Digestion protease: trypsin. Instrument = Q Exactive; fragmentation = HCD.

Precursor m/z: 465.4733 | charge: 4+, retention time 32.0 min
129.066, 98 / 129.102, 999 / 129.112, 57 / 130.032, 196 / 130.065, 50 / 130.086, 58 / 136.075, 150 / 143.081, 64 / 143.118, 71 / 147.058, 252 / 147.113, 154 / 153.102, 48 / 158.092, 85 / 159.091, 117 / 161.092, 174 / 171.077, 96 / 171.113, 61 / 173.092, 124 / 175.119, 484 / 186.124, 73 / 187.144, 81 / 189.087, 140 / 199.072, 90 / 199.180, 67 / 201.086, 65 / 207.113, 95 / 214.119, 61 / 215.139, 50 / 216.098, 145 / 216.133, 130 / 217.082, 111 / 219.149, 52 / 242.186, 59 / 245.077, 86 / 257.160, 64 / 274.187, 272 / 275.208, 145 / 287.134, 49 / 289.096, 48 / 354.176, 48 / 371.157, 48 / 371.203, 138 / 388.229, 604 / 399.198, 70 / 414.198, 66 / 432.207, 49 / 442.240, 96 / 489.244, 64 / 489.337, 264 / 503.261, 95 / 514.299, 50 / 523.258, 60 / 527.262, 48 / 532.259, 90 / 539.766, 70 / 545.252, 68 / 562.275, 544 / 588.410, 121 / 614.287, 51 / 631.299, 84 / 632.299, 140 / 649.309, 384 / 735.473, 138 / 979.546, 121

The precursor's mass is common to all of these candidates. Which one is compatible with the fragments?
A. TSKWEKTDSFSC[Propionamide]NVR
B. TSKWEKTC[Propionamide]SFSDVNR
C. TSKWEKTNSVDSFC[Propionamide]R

A

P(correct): 0.90
Matched peaks: 175.119: y1+, 274.187: y2+, 388.229: y3+, 562.275: y4+, 649.309: y5+, 614.287: y10++, 189.087: b2+, 503.261: b4+, 632.299: b5+, 532.259: b9++, 158.092: y1-NH3+, 257.160: y2-NH3+, 371.203: y3-NH3+, 545.252: y4-NH3+, 631.299: y5-H2O+, 171.077: b2-H2O+, 161.092: a2+, 186.124: internal NV-CO, 199.072: internal TD-H2O, 214.119: internal NV, 216.133: internal SK, 217.082: internal TD, 289.096: internal C[Propionamide]N, 432.207: internal KTDS, 129.112: imm. R, 159.091: imm. W